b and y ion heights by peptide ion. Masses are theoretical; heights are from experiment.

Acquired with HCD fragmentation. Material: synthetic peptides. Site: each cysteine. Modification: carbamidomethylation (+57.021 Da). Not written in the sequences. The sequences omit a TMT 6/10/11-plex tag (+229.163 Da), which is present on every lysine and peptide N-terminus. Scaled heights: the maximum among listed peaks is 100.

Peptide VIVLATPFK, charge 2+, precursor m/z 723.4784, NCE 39
329.239 81 b1+
376.276 33 y1+
442.323 71 b2+
523.344 6 y2+
541.391 65 b3+
620.397 100 y3+
654.475 39 b4+
721.445 32 y4+
725.512 33 b5+
792.482 26 y5+
826.560 21 b6+
905.566 20 y6+
1004.634 14 y7+
1117.718 11 y8+

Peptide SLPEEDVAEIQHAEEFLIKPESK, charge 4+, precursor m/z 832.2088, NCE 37
317.202 14 b1+
345.205 1 y4++
376.276 8 y1+
430.286 43 b2+
463.308 16 y2+
523.834 30 y5++
580.376 20 y6++
592.350 3 y3+
629.364 23 y12+++
636.918 16 y7++
656.382 17 b4+
672.051 1 y13+++
689.403 100 y4+
709.745 4 y14+++
710.452 26 y8++
752.760 3 y15+++
774.974 24 y9++
776.439 5 y16+++
785.424 11 b5+
789.404 14 b12++
809.461 4 y17+++
824.923 12 b13++
839.495 52 y10++
875.014 79 y11++
879.811 10 b19+++
900.451 85 b6+
943.543 54 y12++
953.965 11 b15++
966.183 6 y21+++
999.520 35 b7+
1007.572 13 y13++
1027.499 7 b16++
1046.661 19 y5+
1064.114 7 y14++
1070.557 20 b8+
1084.042 4 b17++
1128.636 3 y15++
1140.583 2 b18++
1159.745 7 y6+
1164.154 4 y16++
1199.599 45 b9+
1272.829 4 y7+
1312.683 14 b10+
1419.898 2 y8+
1440.742 16 b11+
1548.940 1 y9+
1677.983 1 y10+

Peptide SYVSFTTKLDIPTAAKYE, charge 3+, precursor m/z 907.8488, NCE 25
317.202 3 b1+
480.266 3 b2+
504.782 4 y7++
579.334 4 b3+
666.366 2 b4+
668.382 2 y3+
686.897 9 b8++
739.419 3 y4+
743.440 14 b9++
800.953 100 b10++
810.456 3 y5+
813.434 2 b5+
854.008 3 y11++
857.495 66 b11++
904.532 3 y12++
906.021 3 b12++
955.056 3 y13++
956.545 3 b13++
992.064 3 b14++
1008.556 33 y7+
1027.582 3 b15++
1028.590 3 y14++
1072.106 7 y15++
1121.640 32 y8+
1203.172 4 y17++
1236.667 5 y9+
1349.751 2 y10+

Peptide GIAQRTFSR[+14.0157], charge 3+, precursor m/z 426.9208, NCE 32
189.135 73 y1+
212.121 4 y3++
262.645 5 y4++
276.167 33 y2+
287.192 20 b1+
340.696 4 y5++
378.240 34 b5++
400.276 100 b2+
404.725 5 y6++
423.235 67 y3+
428.764 15 b6++
440.243 12 y7++
471.313 91 b3+
496.785 10 y8++
502.298 15 b7++
524.283 89 y4+
545.814 30 b8++
599.371 22 b4+

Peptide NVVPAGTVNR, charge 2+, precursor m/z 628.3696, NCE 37
175.119 31 y1+
289.162 4 y2+
344.213 61 b1+
357.698 2 y7++
388.230 4 y3+
443.282 83 b2+
489.278 2 y4+
542.350 100 b3+
546.299 5 y5+
617.337 4 y6+
639.403 1 b4+
710.440 9 b5+
714.389 98 y7+
767.461 15 b6+
813.458 34 y8+
868.509 22 b7+
912.526 23 y9+
967.577 4 b8+

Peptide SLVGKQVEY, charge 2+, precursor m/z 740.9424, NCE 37
182.081 10 y1+
317.202 85 b1+
430.286 86 b2+
472.321 36 b5++
529.355 75 b3+
536.350 100 b6++
585.884 52 b7++
586.376 38 b4+
650.405 53 b8++
895.509 17 y5+
952.530 69 y6+
1051.599 42 y7+
1164.683 14 y8+

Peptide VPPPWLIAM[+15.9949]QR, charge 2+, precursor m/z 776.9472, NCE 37
175.119 10 y1+
303.178 4 y2+
329.239 100 b1+
426.291 7 b2+
515.779 10 y8++
521.250 4 y4+
564.305 36 y9++
612.832 8 y10++
634.334 8 y5+
747.418 10 y6+
806.476 3 b5+
919.560 3 b6+
933.497 6 y7+
1030.550 14 y8+
1127.603 6 y9+
1224.656 21 y10+

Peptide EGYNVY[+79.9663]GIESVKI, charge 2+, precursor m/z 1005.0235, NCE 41
359.213 57 b1+
416.234 39 b2+
489.360 63 y2+
579.298 37 b3+
588.428 15 y3+
675.460 42 y4+
693.341 100 b4+
792.409 38 b5+
804.503 24 y5+
939.476 9 b12++
974.608 25 y7+
1035.439 9 b6+
1092.460 13 b7+
1205.544 8 b8+

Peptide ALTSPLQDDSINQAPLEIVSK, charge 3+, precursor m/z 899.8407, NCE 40
301.207 30 b1+
376.276 55 y1+
414.291 34 b2+
463.308 86 y2+
515.339 43 b3+
562.376 63 y3+
602.371 100 b4+
675.460 33 y4+
699.424 5 b5+
804.503 21 y5+
812.508 42 b6+
917.587 8 y6+
940.567 17 b7+
1014.640 50 y7+
1055.593 13 b8+
1085.677 9 y8+
1170.620 15 b9+
1257.652 11 b10+
1327.778 1 y10+
1370.736 3 b11+
1484.779 2 b12+

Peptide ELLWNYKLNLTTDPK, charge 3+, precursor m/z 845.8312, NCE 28
359.213 9 b1+
376.276 7 y1+
472.297 9 b2+
473.328 100 y2+
585.381 11 b3+
588.355 2 y3+
689.403 6 y4+
703.416 12 b7++
744.464 2 y9++
759.958 9 b8++
771.460 4 b4+
790.451 6 y5+
816.979 13 b9++
825.995 2 y10++
873.521 9 b10++
883.017 3 y11++
885.503 4 b5+
903.535 2 y6+
924.045 6 b11++
974.569 2 b12++
976.056 5 y12++
1017.578 4 y7+
1032.083 57 b13++
1032.598 56 y13++
1048.567 2 b6+
1089.140 3 y14++
1130.662 2 y8+

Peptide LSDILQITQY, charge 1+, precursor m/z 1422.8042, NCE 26
343.254 3 b1+
430.286 3 b2+
545.313 20 b3+
652.330 1 y5+
658.397 20 b4+
771.481 36 b5+
899.540 72 b6+
1012.624 100 b7+
1080.557 1 y9+
1113.672 39 b8+
1241.730 38 b9+

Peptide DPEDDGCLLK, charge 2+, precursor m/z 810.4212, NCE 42
345.197 100 b1+
376.276 41 y1+
442.250 4 b2+
489.360 16 y2+
571.292 9 b3+
602.444 7 y3+
686.319 23 b4+
762.474 3 y4+
801.346 16 b5+
819.496 25 y5+
858.368 2 b6+
934.523 7 y6+
1018.398 3 b7+
1049.550 2 y7+
1131.483 1 b8+
1275.645 4 y9+

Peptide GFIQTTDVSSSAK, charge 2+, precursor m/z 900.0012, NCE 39
287.192 42 b1+
376.276 52 y1+
434.260 100 b2+
447.313 26 y2+
534.345 23 y3+
547.344 56 b3+
621.377 22 y4+
675.403 43 b4+
708.409 34 y5+
776.450 17 b5+
807.477 32 y6+
877.498 6 b6+
922.504 12 y7+
992.525 46 b7+
1023.552 14 y8+
1091.593 11 b8+
1124.600 16 y9+
1178.625 6 b9+
1252.658 10 y10+
1265.657 3 b10+
1352.690 3 b11+
1365.742 5 y11+
1423.727 2 b12+